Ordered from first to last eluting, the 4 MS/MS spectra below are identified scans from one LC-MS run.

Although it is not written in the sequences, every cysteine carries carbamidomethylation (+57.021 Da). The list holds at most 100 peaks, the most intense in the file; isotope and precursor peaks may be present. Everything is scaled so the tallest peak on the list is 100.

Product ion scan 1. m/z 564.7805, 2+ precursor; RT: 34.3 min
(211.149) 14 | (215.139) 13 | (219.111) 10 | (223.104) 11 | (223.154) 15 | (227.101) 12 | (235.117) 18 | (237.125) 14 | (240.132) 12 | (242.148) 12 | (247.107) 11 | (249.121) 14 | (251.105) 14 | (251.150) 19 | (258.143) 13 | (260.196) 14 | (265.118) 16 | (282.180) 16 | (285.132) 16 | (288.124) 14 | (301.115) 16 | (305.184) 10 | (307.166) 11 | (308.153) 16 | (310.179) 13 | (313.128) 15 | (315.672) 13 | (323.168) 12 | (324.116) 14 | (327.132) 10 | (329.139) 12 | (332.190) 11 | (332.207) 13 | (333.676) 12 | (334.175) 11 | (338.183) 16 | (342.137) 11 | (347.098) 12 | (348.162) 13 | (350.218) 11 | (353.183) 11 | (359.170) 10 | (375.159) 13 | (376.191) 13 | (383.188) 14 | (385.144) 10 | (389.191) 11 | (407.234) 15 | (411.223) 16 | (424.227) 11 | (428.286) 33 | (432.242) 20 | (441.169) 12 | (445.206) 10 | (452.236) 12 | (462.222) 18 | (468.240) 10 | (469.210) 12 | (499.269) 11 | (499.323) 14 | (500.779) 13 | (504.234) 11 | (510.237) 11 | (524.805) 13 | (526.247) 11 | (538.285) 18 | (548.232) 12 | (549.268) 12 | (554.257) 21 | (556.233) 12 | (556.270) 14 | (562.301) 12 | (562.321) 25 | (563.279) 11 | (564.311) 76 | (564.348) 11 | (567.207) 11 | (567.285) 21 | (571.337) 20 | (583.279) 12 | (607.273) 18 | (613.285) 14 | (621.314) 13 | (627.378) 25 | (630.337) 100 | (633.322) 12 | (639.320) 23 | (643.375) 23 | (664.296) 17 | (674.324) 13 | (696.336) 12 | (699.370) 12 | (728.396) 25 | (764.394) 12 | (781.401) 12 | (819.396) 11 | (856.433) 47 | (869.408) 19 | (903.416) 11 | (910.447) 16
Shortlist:
  AFEIQETYK - good
Assigned peaks:
ion	m/z
y2	310.179
y3	411.223
y6	781.401
y7	910.447
b2	219.111
b3	348.162
b7	819.396
y6-NH3	764.394
parent-NH3 2+	556.270

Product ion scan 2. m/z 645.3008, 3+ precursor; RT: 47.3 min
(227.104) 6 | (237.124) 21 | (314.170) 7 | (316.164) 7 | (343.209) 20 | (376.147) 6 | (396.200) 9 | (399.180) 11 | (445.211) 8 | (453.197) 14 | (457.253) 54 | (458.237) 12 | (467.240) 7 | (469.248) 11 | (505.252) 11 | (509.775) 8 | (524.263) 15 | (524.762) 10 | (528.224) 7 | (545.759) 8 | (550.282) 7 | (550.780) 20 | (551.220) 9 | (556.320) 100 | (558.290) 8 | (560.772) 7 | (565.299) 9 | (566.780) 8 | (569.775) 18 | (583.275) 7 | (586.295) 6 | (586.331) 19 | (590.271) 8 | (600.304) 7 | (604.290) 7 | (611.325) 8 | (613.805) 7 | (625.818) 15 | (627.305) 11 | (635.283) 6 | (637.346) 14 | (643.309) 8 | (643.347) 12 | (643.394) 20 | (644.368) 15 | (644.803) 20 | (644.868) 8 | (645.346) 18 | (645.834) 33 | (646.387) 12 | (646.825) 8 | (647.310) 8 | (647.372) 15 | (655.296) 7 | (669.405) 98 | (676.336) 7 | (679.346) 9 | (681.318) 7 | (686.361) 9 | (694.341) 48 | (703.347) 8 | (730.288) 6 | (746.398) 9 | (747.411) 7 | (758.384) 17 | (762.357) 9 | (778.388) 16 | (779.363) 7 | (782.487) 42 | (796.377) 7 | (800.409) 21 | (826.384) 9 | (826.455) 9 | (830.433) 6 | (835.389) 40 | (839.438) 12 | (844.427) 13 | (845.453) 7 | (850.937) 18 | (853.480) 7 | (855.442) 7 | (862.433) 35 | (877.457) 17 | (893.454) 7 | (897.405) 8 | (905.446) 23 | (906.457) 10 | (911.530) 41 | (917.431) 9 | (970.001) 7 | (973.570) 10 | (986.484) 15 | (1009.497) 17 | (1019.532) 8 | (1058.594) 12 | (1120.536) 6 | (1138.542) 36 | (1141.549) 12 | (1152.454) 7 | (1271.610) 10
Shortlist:
  TYFGGHEGVGEYIWYR - good
Assigned peaks:
ion	m/z
y3	524.263
y4	637.346
y5	800.409
y7	986.484
y10	1271.610
y14 2+	835.389
y10-H2O 2+	627.305
y14-H2O 2+	826.384
a2	237.124

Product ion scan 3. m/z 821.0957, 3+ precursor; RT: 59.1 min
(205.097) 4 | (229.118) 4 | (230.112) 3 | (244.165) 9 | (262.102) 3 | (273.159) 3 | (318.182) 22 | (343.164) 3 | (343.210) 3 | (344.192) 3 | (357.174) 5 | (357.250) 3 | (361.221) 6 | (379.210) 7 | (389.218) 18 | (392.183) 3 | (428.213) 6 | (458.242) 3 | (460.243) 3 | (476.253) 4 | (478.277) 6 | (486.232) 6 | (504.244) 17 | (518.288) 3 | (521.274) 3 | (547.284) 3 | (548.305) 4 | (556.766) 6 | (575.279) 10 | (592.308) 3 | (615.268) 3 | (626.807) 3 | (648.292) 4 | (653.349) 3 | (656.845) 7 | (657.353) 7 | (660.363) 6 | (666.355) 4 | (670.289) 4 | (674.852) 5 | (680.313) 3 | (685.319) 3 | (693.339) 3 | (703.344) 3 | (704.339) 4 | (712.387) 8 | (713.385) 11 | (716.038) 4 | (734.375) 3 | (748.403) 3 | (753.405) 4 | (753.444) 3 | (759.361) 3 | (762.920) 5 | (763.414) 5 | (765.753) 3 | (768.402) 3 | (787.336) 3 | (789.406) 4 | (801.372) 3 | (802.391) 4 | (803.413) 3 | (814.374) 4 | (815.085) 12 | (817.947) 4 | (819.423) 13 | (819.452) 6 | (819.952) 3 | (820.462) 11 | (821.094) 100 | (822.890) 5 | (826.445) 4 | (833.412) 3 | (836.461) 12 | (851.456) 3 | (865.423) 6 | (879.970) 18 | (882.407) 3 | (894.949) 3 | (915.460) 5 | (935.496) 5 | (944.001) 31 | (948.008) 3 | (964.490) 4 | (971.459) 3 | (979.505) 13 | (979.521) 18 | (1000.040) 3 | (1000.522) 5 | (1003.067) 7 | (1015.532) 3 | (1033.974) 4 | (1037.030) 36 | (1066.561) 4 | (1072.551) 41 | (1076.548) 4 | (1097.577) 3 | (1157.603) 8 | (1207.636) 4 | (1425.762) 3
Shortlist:
  FGLADAQSFVLSGSHSNTVSVLPK - firm
Assigned peaks:
ion	m/z
y2	244.165
y3	357.250
y13 2+	656.845
y14	1425.762
y14 2+	713.385
y15 2+	762.920
y16 2+	836.461
y17 2+	879.970
y18 2+	944.001
y19 2+	979.521
y20 2+	1037.030
y21 2+	1072.551
y23 2+	1157.603
b2	205.097
b3	318.182
b4	389.218
b5	504.244
b6	575.279
b7	703.344
b15 2+	759.361
y12-H2O	1207.636
y18-NH3 2+	935.496
b5-H2O	486.232
b7-H2O	685.319
a4	361.221
a5	476.253
a6	547.284
parent-H2O 3+	815.085
parent 3+	821.094
int(GLAD)	357.174
y15 2+ iso1	763.414

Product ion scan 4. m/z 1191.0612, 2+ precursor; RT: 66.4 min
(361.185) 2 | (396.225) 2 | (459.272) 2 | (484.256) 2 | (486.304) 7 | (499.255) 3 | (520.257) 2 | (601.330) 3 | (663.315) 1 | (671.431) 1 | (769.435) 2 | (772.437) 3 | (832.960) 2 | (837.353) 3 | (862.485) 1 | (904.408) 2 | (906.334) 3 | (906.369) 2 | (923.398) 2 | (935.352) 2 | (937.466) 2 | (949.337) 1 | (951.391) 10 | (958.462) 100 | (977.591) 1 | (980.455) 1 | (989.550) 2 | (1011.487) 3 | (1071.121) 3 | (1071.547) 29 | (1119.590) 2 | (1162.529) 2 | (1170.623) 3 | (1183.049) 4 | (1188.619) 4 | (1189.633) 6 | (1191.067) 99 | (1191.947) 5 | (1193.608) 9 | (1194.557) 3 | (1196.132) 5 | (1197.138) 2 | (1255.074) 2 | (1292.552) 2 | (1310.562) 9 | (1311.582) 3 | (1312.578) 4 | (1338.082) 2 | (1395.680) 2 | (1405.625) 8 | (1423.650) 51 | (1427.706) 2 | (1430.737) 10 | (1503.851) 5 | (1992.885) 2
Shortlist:
  FLQMSDDNPYVIPEMDPTLR - good
Assigned peaks:
ion	m/z
y4	486.304
y5	601.330
y8	958.462
y9	1071.547
y10	1170.623
y12	1430.737
b4	520.257
b7	837.353
b8	951.391
b11	1310.562
b12	1423.650
b17	1992.885
b11-H2O	1292.552
b12-H2O	1405.625
a8	923.398
parent 2+	1191.067

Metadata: In terms of species, the sample is from Arabidopsis thaliana. The sample: extract: IgG bead affinity purification, in-gel tryptic digest. The proteins were cleaved with trypsin. Spectrometer: maXis.